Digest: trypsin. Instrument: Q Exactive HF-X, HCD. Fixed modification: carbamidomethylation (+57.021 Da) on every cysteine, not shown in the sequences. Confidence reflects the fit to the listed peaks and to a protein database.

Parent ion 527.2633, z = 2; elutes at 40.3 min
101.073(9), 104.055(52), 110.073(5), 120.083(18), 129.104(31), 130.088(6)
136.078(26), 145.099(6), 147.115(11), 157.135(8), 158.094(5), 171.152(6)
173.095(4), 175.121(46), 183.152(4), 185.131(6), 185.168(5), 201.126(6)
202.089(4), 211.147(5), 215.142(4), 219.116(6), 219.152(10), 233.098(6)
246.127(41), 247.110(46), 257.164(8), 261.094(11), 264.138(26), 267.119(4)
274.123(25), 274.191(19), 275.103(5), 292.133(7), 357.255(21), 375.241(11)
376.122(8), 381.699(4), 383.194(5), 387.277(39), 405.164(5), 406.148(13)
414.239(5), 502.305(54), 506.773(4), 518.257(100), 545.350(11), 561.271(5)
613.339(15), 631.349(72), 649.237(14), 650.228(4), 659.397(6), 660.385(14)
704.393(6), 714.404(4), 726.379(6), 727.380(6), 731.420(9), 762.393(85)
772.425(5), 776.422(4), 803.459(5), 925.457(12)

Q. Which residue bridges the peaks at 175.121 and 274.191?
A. The gap amounts to 99.070; the matching residue is valine (V) at residue mass 99.068.

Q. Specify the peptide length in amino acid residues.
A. Peptide length = 8 residues.

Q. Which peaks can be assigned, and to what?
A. 518.257 parent-H2O^2 | 762.393 y6 | 631.349 y5 | 502.305 y4 | 104.055 Imm-M | 175.121 y1 | 387.277 y3 | 136.078 Imm-Y | 264.138 a2 | 274.123 b2-H2O | 274.191 y2 | 613.339 y5-H2O | 649.237 b5-H2O | 406.148 b3-NH3 | 925.457 y7 | 261.094 int. ME | 101.073 a1 | 376.122 int. MED | 257.164 y2-NH3 | 292.133 b2 | 233.098 int. ME-CO | 275.103 b2-NH3 | 405.164 b3-H2O | 158.094 y1-NH3 | 381.699 y6^2 | 650.228 b5-NH3

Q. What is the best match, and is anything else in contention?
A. QYMEDIVR, 99%

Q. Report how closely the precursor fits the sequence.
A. By calculation the m/z is 527.2553, which means an error of +15.1 ppm.

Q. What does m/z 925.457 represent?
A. m/z: 925.457 | Ion: y7 | Description: the last 7 residues (YMEDIVR), charge 1+

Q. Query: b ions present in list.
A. b2.